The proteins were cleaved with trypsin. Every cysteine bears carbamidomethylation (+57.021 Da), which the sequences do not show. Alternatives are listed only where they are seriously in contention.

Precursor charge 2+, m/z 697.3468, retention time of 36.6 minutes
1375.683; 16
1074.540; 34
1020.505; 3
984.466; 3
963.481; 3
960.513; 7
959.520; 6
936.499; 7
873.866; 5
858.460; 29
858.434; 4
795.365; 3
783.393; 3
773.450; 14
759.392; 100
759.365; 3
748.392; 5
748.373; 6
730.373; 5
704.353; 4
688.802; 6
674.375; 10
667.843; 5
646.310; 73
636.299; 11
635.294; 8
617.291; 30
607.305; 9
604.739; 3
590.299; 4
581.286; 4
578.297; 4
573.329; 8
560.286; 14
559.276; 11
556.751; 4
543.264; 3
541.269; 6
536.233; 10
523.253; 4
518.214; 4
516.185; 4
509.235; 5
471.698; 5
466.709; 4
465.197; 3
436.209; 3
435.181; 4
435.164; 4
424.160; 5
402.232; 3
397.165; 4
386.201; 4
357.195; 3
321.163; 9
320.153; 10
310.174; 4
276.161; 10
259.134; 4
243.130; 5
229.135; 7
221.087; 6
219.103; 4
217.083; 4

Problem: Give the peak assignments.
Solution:
276.161 → y2
559.276 → y5
646.310 → y6
759.392 → y7
858.460 → y8
959.520 → y9
1074.540 → y10
221.087 → b2
320.153 → b3
435.181 → b4
536.233 → b5
635.294 → b6
748.392 → b7
259.134 → y2-NH3
541.269 → y5-H2O
578.297 → y11-H2O²⁺
518.214 → b5-H2O
617.291 → b6-H2O
730.373 → b7-H2O
607.305 → a6

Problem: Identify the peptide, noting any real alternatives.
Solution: {"GYVDTVISPADTR": 0.99}

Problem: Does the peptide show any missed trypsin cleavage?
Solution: Zero.

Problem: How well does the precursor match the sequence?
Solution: Calc. m/z 697.3515, error -6.8 ppm.

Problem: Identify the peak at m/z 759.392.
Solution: The identity of the m/z 759.392 peak is y7: the last 7 residues (ISPADTR), charge 1+.